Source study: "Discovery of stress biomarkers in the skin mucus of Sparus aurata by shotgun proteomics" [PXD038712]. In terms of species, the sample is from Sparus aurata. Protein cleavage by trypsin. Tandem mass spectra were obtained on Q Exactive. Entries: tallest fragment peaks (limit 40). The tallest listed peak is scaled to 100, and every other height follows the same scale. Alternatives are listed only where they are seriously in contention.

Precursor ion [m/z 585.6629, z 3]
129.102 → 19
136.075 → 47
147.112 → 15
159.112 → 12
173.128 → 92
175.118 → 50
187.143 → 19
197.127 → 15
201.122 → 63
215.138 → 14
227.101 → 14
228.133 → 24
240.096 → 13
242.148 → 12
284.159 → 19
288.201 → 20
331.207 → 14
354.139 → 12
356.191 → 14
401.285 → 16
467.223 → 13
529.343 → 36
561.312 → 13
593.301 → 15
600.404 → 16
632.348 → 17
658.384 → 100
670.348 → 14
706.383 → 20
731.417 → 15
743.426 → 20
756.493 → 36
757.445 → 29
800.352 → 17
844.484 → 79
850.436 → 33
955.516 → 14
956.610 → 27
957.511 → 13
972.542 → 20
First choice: SIVQQGGLQSVEQLIR
Confidence: 99%
PTMs: none; Precursor error: -1.0 ppm; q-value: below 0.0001; Precursor neutral mass: 1753.967 Da
Peak labels: 173.128 a2 | 175.118 y1 | 201.122 b2 | 228.133 VQ internal | 242.148 LQ internal | 288.201 y2 | 356.191 VQQ internal | 401.285 y3 | 529.343 y4 | 658.384 y5 | 670.348 b7 | 757.445 y6 | 844.484 y7 | 955.516 y8-NH3 | 972.542 y8